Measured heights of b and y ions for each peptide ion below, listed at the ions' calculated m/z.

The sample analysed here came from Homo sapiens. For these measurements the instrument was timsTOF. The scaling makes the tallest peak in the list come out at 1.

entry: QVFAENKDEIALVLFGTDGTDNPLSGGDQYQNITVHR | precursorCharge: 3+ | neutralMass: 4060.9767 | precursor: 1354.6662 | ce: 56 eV
|| 质荷比 || 相对强度 || 归属 ||
|| 228.134 || 0.39 || b2 ||
|| 512.294 || 0.27 || y4 ||
|| 575.282 || 0.58 || b5 ||
|| 737.855 || 0.42 || y13++ ||
|| 842.924 || 0.39 || y15++ ||
|| 867.480 || 0.45 || y7 ||
|| 1036.493 || 0.75 || y19++ ||
|| 1075.044 || 0.58 || b20++ ||
|| 1132.558 || 0.35 || b21++ ||
|| 1303.118 || 1.00 || y24++ ||
END

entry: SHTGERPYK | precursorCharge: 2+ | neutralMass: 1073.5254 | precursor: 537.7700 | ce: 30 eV
|| 质荷比 || 相对强度 || 归属 ||
|| 225.098 || 0.93 || b2 ||
|| 310.176 || 0.61 || y2 ||
|| 326.146 || 0.54 || b3 ||
|| 407.229 || 0.24 || y3 ||
|| 563.330 || 1.00 || y4 ||
|| 668.311 || 0.80 || b6 ||
|| 749.394 || 0.68 || y6 ||
|| 850.442 || 0.88 || y7 ||
|| 928.427 || 0.39 || b8 ||
END

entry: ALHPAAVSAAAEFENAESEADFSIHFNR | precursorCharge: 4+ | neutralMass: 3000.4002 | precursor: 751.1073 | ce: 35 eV
|| 质荷比 || 相对强度 || 归属 ||
|| 436.230 || 0.22 || y3 ||
|| 490.277 || 1.00 || b5 ||
|| 573.289 || 0.18 || y4 ||
|| 660.383 || 0.33 || b7 ||
|| 686.373 || 0.47 || y5 ||
|| 726.331 || 0.69 || y12++ ||
|| 747.415 || 0.68 || b8 ||
|| 761.850 || 0.68 || y13++ ||
|| 773.405 || 0.13 || y6 ||
|| 775.884 || 0.36 || b16++ ||
|| 818.452 || 0.34 || b9 ||
|| 818.871 || 0.50 || y14++ ||
|| 883.392 || 0.55 || y15++ ||
|| 889.489 || 0.50 || b10 ||
|| 920.474 || 0.25 || y7 ||
|| 948.442 || 0.60 || b19++ ||
|| 956.927 || 0.46 || y16++ ||
|| 960.526 || 0.25 || b11 ||
|| 983.961 || 0.42 || b20++ ||
|| 1021.448 || 0.55 || y17++ ||
|| 1106.538 || 0.25 || y9 ||
END

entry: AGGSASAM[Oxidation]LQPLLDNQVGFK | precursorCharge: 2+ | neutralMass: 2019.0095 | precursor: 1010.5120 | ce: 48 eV
|| 质荷比 || 相对强度 || 归属 ||
|| 294.181 || 0.78 || y2 ||
|| 344.156 || 0.96 || b5 ||
|| 351.203 || 0.74 || y3 ||
|| 502.226 || 0.79 || b7 ||
|| 578.330 || 1.00 || y5 ||
|| 649.261 || 0.94 || b8 ||
|| 692.373 || 0.45 || y6 ||
|| 762.345 || 0.64 || b9 ||
|| 807.400 || 0.36 || y7 ||
|| 890.404 || 0.39 || b10 ||
|| 920.484 || 0.81 || y8 ||
|| 1100.541 || 0.21 || b12 ||
|| 1130.620 || 0.71 || y10 ||
|| 1518.798 || 0.73 || y13 ||
END